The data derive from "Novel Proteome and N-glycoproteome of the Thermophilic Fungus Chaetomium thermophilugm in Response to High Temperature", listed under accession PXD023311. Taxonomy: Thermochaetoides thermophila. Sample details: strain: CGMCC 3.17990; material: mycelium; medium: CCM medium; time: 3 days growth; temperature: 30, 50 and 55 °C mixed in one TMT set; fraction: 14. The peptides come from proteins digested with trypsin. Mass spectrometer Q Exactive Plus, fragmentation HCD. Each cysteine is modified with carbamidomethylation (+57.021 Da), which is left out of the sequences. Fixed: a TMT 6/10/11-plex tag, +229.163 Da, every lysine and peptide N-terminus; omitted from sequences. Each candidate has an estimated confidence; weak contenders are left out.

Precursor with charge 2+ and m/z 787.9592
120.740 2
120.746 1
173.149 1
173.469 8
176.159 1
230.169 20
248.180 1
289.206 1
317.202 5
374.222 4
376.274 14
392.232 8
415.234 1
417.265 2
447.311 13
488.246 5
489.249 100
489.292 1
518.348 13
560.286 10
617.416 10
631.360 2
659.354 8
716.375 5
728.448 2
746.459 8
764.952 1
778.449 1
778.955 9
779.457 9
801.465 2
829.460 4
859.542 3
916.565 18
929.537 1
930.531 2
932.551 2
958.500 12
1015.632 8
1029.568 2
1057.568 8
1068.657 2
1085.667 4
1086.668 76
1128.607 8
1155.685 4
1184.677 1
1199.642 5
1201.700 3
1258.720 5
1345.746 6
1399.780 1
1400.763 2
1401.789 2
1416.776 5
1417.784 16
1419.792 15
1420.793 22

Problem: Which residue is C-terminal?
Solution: Residue: lysine (K).

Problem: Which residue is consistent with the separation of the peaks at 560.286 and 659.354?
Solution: It works out to 99.068, which fits valine (V) (residue mass 99.068).

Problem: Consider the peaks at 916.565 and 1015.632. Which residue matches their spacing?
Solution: Between the peaks lies a gap of 99.067, matching valine (V), for which the residue mass is 99.068.

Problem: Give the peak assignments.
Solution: 376.274 = y(1); 447.311 = y(2); 518.348 = y(3); 617.416 = y(4); 746.459 = y(5); 859.542 = y(6); 916.565 = y(7); 1015.632 = y(8); 1086.668 = y(9); 1201.700 = y(10); 1258.720 = y(11); 317.202 = b(1); 374.222 = b(2); 489.249 = b(3); 560.286 = b(4); 659.354 = b(5); 716.375 = b(6); 829.460 = b(7); 958.500 = b(8); 1057.568 = b(9); 1128.607 = b(10); 1199.642 = b(11); 728.448 = y(5)-H2O; 1068.657 = y(9)-H2O; 1184.677 = y(10)-NH3; 289.206 = a(1); 631.360 = a(5); 801.465 = a(7); 1029.568 = a(9); 778.955 = prec-H2O 2+; 230.169 = tag ion; 779.457 = prec-H2O 2+ isotope

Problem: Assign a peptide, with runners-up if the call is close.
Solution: SGN(deam)AVGLEVAAK (0.99)